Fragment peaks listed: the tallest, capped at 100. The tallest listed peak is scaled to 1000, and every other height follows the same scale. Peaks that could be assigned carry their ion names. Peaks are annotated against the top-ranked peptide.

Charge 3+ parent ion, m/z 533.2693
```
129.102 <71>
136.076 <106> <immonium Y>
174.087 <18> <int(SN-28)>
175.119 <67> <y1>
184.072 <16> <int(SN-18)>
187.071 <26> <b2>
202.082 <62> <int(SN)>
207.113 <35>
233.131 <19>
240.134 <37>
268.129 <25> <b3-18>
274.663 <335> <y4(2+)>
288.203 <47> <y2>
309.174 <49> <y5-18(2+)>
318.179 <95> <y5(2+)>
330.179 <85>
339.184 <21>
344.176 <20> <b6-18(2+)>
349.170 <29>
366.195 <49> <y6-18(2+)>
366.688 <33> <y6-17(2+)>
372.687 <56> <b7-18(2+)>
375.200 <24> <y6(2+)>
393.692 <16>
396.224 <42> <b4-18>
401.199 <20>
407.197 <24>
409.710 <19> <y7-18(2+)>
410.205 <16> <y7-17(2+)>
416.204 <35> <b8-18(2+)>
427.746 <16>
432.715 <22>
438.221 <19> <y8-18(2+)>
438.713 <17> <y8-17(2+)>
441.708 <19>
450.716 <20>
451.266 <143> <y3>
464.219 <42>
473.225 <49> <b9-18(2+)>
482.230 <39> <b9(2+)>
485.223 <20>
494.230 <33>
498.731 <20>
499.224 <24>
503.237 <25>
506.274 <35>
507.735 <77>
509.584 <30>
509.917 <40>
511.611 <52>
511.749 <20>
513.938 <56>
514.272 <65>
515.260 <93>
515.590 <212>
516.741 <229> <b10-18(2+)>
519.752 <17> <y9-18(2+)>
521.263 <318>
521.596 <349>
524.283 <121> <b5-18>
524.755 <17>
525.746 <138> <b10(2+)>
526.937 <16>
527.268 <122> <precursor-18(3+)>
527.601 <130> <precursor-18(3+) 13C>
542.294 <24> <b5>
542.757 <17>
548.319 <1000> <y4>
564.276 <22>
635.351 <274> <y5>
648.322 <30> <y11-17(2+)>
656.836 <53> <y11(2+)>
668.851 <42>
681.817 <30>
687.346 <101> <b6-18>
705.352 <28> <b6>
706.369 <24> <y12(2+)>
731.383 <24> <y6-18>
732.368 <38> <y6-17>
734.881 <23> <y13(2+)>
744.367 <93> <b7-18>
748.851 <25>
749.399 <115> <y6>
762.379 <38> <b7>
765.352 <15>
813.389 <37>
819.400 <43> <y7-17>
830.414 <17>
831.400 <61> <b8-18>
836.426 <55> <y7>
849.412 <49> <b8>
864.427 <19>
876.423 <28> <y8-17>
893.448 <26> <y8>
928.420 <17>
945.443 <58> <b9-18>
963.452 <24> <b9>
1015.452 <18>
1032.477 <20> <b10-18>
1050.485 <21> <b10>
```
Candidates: {"EGVKQYGSNSPYIR": 0.99}
Modifications: none
Molecular formula: C70H108N20O23
Error: -2.2 ppm
Matched intensity: 66%

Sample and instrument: Recorded for this sample: run type: standard. For these spectra the fragmentation method was HCD. Origin: chemical peptide synthesis.